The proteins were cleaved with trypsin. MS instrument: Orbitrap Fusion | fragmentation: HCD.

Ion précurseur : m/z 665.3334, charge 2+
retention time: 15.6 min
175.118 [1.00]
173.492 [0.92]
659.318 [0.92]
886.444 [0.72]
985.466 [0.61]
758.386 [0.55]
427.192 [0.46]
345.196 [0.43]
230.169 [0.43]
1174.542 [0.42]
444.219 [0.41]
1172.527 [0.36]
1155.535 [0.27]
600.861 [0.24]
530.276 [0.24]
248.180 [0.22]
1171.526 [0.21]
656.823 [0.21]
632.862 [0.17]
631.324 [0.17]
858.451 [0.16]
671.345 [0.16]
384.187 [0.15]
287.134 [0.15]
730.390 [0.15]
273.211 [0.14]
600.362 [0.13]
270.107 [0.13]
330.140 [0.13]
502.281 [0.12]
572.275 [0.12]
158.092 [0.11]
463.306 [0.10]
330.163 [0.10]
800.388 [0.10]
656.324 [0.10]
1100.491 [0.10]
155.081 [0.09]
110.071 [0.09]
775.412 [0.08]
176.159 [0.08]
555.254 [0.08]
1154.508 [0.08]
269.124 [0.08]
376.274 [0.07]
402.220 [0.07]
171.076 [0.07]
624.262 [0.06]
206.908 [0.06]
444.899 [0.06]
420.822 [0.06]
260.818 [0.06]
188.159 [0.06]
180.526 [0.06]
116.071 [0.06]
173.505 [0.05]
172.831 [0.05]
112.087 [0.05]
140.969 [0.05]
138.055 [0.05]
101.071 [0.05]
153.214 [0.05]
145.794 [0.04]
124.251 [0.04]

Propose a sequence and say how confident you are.
1. [TMT6plex]-DGQEVQPGDR (prob. 99%)

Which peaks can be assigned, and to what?
101.07 imm. Q, 112.09 imm. R-NH3, 155.08 int. PG, 158.09 y1-NH3, 175.12 y1, 230.17 tag ion, 270.11 int. PGD, 330.14 y3-NH3, 345.20 b1, 402.22 b2, 427.19 y4-NH3, 444.22 y4, 502.28 a3, 530.28 b3, 555.25 y5-NH3, 572.28 y5, 631.32 a4, 656.32 p-H2O²⁺, 656.82 p-NH3²⁺, 659.32 b4, 671.35 y6, 730.39 a5, 758.39 b5, 800.39 y7, 858.45 a6, 886.44 b6, 985.47 y9, 1155.54 b9